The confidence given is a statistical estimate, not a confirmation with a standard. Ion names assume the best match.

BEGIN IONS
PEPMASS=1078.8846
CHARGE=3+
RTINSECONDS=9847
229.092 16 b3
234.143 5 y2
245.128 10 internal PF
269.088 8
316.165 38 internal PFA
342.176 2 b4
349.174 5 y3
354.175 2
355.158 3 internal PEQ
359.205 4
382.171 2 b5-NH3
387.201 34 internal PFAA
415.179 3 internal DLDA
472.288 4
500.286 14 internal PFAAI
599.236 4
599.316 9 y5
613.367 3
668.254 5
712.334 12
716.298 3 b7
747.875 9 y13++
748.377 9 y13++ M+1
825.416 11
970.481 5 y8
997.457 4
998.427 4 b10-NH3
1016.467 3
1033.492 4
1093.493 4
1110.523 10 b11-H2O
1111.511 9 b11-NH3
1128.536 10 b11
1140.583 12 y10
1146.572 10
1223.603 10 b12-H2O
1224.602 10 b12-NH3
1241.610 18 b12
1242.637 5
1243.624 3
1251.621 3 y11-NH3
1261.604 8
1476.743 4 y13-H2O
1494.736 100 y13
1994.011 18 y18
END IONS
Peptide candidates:
1. NGGLGW(+15.99)DLDAIIPFAAIPEQGIELEHIDSK | tentative, 40%

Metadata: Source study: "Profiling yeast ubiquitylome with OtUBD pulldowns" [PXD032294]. The material is from Saccharomyces cerevisiae. The sample: material: whole cell lysate, affinity pulldown eluate; medium: YPD; time: mid-exponential phase. Enzyme used for proteolysis: trypsin. Instrument = Q Exactive.